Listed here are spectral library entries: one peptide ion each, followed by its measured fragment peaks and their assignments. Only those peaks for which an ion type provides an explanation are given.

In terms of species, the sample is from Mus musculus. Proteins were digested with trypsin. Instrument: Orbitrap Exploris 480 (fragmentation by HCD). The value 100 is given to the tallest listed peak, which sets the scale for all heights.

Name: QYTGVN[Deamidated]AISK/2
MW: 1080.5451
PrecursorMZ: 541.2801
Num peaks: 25
129.10 78 y1-H2O
130.09 28 y1-NH3
136.08 29 Y immonium
147.11 57 y1
159.08 10 internal-TG
173.13 45 internal-IS-CO
201.12 17 internal-IS
234.15 61 y2
264.13 45 a2
274.12 14 b2-H2O
275.10 11 b2-NH3
292.13 14 b2
347.23 18 y3
376.15 15 b3-NH3
418.27 26 y4
432.19 12 b4-H2O
433.17 15 b4-NH3
532.27 96 precursor-H2O++
533.29 100 y5
632.36 22 y6
646.28 17 b6-H2O
689.38 61 y7
717.32 27 b7-H2O
790.43 71 y8
830.41 13 b8-H2O
Estimated probability: 99%

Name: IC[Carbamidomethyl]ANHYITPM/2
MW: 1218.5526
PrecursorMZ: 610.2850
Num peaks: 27
110.07 3 H immonium
133.04 2 C(cam) immonium
136.08 6 Y immonium
150.06 2 y1
171.11 3 internal-TP-CO
199.11 4 internal-TP
246.13 2 a2
247.11 100 y2
274.12 3 b2
301.13 1 internal-HY
323.14 1 internal-ANH
348.16 10 y3
380.17 3 b6++
483.18 2 internal-C[Carbamidomethyl]ANH
528.26 1 internal-NHYI
568.26 6 a5
596.26 12 b5
731.33 9 a6
742.30 2 b6-NH3
759.32 23 b6
844.41 3 a7
855.39 2 b7-NH3
872.41 17 b7
928.44 2 y8-H2O
955.45 20 b8-H2O
973.46 15 b8
1106.47 2 y9
Estimated probability: 99%

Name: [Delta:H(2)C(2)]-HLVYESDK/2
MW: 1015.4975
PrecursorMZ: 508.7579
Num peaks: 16
110.07 69 H immonium
129.10 59 y1-H2O
130.09 30 y1-NH3
136.08 100 Y immonium
136.09 40 a1
147.11 67 y1
164.08 20 b1
249.17 18 a2
262.14 36 y2
277.17 31 b2
349.17 22 y3
376.24 11 b3
460.21 8 y4-H2O
641.28 23 y5
740.35 63 y6
853.43 63 y7
Estimated probability: 85%